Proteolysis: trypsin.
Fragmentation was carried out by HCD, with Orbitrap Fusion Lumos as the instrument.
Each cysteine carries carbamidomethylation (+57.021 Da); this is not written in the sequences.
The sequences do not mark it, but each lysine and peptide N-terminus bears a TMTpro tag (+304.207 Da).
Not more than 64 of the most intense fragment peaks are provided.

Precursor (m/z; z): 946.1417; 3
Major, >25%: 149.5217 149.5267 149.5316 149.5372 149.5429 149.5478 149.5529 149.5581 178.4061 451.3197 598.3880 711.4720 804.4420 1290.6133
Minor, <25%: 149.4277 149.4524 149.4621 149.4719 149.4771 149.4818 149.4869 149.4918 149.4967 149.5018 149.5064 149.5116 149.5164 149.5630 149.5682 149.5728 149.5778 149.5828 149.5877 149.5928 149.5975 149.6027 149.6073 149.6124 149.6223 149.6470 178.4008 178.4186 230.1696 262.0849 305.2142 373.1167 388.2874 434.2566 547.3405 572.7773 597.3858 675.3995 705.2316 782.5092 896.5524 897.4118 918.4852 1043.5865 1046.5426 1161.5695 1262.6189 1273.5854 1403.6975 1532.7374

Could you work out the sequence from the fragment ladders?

Taking the precursor at m/z 946.1417 with its charge of 3+, we get a neutral mass of 2835.403 Da.

y series, reading in from the C-terminus, initial value water plus a proton (19.018):
y1 451.3197: +432.3019 = K(+304.21)
y2 598.3880: +147.0683 = F
y3 711.4720: +113.0840 = L/I
y ion 1043.5865: +332.1145 = residues left unassigned
From the last y ion up to MH+: 1792.82 = residues left unassigned

Stepping through the b ions from the N-terminus, beginning from a proton (1.007):
b1 434.2566: +433.2493 = E with the terminal +304.21
b2 547.3405: +113.0839 = L/I
b3 675.3995: +128.0590 = Q
b4 804.4420: +129.0425 = E
b5 918.4852: +114.0432 = N
b6 1046.5426: +128.0574 = Q
b7 1161.5695: +115.0269 = D
b8 1290.6133: +129.0438 = E
b9 1403.6975: +113.0842 = L/I
b10 1532.7374: +129.0399 = E

Joining the ladders at b 1532.7374 and y 1043.5865: 261.09 = a gap that could be C(+57.02) + T, or F + N, or M(+15.99) + N

So far the sequence reads ELQENQDELE{261.09}{332.1145}LFK, with masses in place of the unread parts. Leu and Ile weigh the same, so both are written L.

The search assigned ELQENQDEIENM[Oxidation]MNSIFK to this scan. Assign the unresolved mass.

The gap of 261.09 is NM[Oxidation], calculated 261.078.
The gap of 332.1145 is MNS, calculated 332.115.
Whole peptide: calculated 2835.392 Da, measured 2835.403.

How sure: confident, 98%
Peaks accounted for:
- 305.2142: tag ion
- 434.2566: b1
- 451.3197: y1
- 547.3405: b2
- 598.3880: y2
- 675.3995: b3
- 711.4720: y3
- 804.4420: b4
- 918.4852: b5
- 1043.5865: y6
- 1046.5426: b6
- 1161.5695: b7
- 1262.6189: a8
- 1273.5854: b8-NH3
- 1290.6133: b8
- 1403.6975: b9
- 1532.7374: b10